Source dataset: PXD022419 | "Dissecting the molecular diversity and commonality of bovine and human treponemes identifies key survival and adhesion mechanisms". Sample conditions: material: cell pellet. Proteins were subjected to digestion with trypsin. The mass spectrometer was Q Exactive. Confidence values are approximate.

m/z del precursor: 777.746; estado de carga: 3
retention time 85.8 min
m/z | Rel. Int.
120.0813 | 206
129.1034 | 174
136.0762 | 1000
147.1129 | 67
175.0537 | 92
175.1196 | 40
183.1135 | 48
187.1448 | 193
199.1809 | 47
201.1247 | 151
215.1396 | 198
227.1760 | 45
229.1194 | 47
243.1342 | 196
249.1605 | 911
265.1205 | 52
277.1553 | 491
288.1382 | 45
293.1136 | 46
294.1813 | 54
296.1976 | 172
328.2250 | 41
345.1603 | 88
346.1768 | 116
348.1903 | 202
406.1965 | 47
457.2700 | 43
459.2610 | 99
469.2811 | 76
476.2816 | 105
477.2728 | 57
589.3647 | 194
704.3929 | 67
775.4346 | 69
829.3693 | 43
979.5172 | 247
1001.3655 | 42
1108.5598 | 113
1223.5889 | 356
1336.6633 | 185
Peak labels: 120.0813 imm(F), 129.1034 y1-H2O, 136.0762 imm(Y), 147.1129 y1, 183.1135 internal-VT-H2O, 187.1448 internal-TI-CO, 199.1809 internal-IL-CO, 201.1247 internal-VT, 215.1396 internal-TI, 227.1760 internal-IL, 229.1194 internal-LD, 243.1342 internal-LE, 249.1605 a2, 265.1205 internal-EY-CO, 277.1553 b2, 293.1136 internal-EY, 328.2250 internal-TIL, 348.1903 y4, 406.1965 internal-LEY, 459.2610 b4-H2O, 476.2816 y5, 477.2728 b4, 589.3647 y6, 704.3929 y7, 775.4346 y8, 979.5172 y10, 1108.5598 y11, 1223.5889 y12, 1336.6633 y13
Peptide candidates: {"IYVTILEYLDEGFADLKGGSK": "99%"}
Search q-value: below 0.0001
Residues the ladder does not order: I1-Y2, V3-T4, I5-Y8, G12-F13, G18-S20